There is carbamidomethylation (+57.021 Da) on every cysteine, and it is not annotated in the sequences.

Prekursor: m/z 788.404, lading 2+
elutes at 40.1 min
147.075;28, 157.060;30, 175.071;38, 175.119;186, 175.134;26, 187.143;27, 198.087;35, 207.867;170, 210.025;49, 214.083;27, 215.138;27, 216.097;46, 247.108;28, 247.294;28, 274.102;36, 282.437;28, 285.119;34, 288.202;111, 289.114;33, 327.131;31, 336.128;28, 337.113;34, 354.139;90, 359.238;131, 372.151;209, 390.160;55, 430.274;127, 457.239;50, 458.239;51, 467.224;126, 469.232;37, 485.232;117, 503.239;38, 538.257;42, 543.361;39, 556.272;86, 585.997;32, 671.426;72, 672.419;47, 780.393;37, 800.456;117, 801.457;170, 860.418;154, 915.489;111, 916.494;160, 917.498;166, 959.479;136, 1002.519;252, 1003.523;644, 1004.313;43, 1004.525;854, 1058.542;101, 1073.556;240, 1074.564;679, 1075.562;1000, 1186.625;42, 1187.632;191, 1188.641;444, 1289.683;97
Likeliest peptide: SSGGTLASDEQLAALR [0.99]
Modifications: none
Matched intensity: 28%
From protein: Small ribosomal subunit protein bS1 (rpsA, A0A9R0UBF5)
Protein positions: 477-492
Organism: Amycolatopsis mediterranei
Neutral mass: 1574.793 Da
Peak annotations: 147.075 is a(2); 157.060 is b(2)-H2O; 175.071 is b(2); 175.119 is y(1); 198.087 is internal GGT-H2O; 214.083 is b(3)-H2O; 216.097 is internal GGT; 274.102 is internal ASD; 288.202 is y(2); 289.114 is b(4); 359.238 is y(3); 372.151 is b(5)-H2O; 390.160 is b(5); 430.274 is y(4); 458.239 is y(8)^2; 485.232 is b(6)-H2O; 503.239 is b(6); 543.361 is y(5); 556.272 is b(7)-H2O; 671.426 is y(6); 800.456 is y(7); 915.489 is y(8); 1002.519 is y(9); 1073.556 is y(10); 1186.625 is y(11)

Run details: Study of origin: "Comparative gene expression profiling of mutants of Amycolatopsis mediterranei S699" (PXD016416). Sample from Amycolatopsis mediterranei S699. Protein digestion was performed with trypsin. The data come from Q Exactive.